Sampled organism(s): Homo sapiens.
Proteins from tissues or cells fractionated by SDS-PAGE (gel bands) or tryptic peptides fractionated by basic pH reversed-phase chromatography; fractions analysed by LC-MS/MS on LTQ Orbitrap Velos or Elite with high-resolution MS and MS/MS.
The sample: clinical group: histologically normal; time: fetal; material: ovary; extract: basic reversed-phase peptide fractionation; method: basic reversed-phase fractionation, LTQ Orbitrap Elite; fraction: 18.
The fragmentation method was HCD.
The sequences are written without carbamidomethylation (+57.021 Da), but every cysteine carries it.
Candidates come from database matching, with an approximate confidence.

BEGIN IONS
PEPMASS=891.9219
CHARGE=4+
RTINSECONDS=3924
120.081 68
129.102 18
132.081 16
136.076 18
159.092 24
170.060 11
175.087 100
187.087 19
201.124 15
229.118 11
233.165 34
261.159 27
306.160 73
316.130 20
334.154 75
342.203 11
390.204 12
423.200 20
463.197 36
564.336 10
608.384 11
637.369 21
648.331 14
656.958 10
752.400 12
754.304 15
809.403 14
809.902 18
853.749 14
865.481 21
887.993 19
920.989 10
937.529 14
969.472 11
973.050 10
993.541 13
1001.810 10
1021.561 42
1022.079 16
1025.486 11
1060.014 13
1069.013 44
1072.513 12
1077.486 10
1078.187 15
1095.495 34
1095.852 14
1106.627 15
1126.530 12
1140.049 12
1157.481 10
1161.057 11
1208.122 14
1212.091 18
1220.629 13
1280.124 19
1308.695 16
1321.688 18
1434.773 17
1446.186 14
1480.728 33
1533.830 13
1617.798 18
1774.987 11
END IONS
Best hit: FWEVISDEHGIDPTGTYHGDSDLQLDRISVY
Certainty: 0.99
Also possible: none found
Formula: C159H230N40O54
Theoretical neutral mass: 3563.6481 Da
Error: +2.9 ppm
Intensity explained: 52%
Bond coverage: 15 of 30
Protein match: Tubulin beta chain (TUBB, P07437)
Protein positions: 20-50
Organism: Homo sapiens
Neutral mass: 3563.658 Da
Order not shown by the fragments: F1-W2, I5-E8, H9-I11, P13-Y17, G19-D20, S21-D22, R27-S29, V30-Y31
Peak labels: y5+ = 637.37; y6+ = 752.40; y7+ = 865.48; y8+ = 993.54; y9+ = 1106.63; y11+ = 1308.70; y13+ = 1480.73; y14+ = 1617.80; y14++ = 809.40; y19++ = 1069.01; y20++ = 1126.53; y23++ = 1280.12; y23+++ = 853.75; y27+++ = 1001.81; b2+ = 334.15; b3+ = 463.20; b29+++ = 1095.50; y19-H2O++ = 1060.01; a2+ = 306.16; IS internal = 201.12; EV internal = 229.12; WE internal = 316.13; EVI internal = 342.20; HGID internal = 423.20; F immonium = 120.08; Y immonium = 136.08; W immonium = 159.09; y14++ isotope = 809.90